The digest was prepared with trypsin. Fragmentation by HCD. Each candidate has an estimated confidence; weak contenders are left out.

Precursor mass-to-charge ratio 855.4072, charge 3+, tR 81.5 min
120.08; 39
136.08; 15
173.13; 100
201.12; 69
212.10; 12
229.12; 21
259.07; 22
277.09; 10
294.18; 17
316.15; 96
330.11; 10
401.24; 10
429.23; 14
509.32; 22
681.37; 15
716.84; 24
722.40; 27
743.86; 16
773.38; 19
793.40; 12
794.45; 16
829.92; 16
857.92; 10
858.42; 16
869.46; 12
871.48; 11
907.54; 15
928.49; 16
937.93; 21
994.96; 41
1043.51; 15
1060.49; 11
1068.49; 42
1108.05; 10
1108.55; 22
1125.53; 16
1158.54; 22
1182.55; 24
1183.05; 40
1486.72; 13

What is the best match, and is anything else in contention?
SLDLFNC(+57.02)EVTNLN(+0.98)DYRESVFK
Estimated confidence: very likely, 95%

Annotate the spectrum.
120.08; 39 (Imm-F)
136.08; 15 (Imm-Y)
173.13; 100 (a2)
201.12; 69 (b2)
212.10; 12 (none)
229.12; 21 (internal LD)
259.07; 22 (none)
277.09; 10 (none)
294.18; 17 (y2)
316.15; 96 (b3)
330.11; 10 (none)
401.24; 10 (a4)
429.23; 14 (b4)
509.32; 22 (none)
681.37; 15 (none)
716.84; 24 (none)
722.40; 27 (none)
743.86; 16 (y12++)
773.38; 19 (none)
793.40; 12 (y13++)
794.45; 16 (none)
829.92; 16 (none)
857.92; 10 (y14++)
858.42; 16 (y14++ isotope)
869.46; 12 (none)
871.48; 11 (none)
907.54; 15 (none)
928.49; 16 (y7)
937.93; 21 (y15++)
994.96; 41 (y16++)
1043.51; 15 (y8)
1060.49; 11 (none)
1068.49; 42 (y17++)
1108.05; 10 (none)
1108.55; 22 (none)
1125.53; 16 (none)
1158.54; 22 (y9)
1182.55; 24 (y19++)
1183.05; 40 (y19++ isotope)
1486.72; 13 (y12)

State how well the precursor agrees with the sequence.
Referenced to the computed m/z of 855.4040, the error is +3.8 ppm.